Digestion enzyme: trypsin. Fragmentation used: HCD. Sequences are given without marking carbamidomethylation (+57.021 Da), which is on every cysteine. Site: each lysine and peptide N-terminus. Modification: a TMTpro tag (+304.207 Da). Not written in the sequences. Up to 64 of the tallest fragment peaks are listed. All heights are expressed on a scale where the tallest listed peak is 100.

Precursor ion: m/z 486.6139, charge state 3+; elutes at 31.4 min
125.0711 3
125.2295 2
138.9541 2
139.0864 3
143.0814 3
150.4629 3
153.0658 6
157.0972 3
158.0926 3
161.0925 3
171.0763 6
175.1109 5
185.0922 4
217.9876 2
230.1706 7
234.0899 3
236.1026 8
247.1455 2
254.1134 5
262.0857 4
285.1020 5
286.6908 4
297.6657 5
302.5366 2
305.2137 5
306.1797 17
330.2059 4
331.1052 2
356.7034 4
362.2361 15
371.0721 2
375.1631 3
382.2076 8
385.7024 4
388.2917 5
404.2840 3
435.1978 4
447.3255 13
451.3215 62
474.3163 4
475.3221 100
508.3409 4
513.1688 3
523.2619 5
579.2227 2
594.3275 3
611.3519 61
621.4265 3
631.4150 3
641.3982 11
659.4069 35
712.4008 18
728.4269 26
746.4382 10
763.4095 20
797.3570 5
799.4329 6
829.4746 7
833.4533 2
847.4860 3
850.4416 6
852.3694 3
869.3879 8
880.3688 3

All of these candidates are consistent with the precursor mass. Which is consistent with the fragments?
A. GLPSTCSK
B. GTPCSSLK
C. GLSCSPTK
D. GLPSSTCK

Answer D: GLPSSTCK.

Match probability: 0.99
Fragment annotation: {"475.32": "b2", "451.32": "y1", "611.35": "y2", "659.41": "b4", "728.43": "b5-H2O", "712.40": "y3", "306.18": "y2(2+)", "362.24": "b1", "447.33": "a2", "641.40": "b4-H2O", "746.44": "b5", "829.47": "b6-H2O", "799.43": "y4", "305.21": "tag ion", "297.67": "y2-NH3(2+)", "356.70": "y3(2+)", "262.09": "int(TC)", "185.09": "int(PS)", "631.42": "a4", "847.49": "b6", "234.09": "int(TC-CO)", "157.10": "int(PS-CO)", "594.33": "y2-NH3"}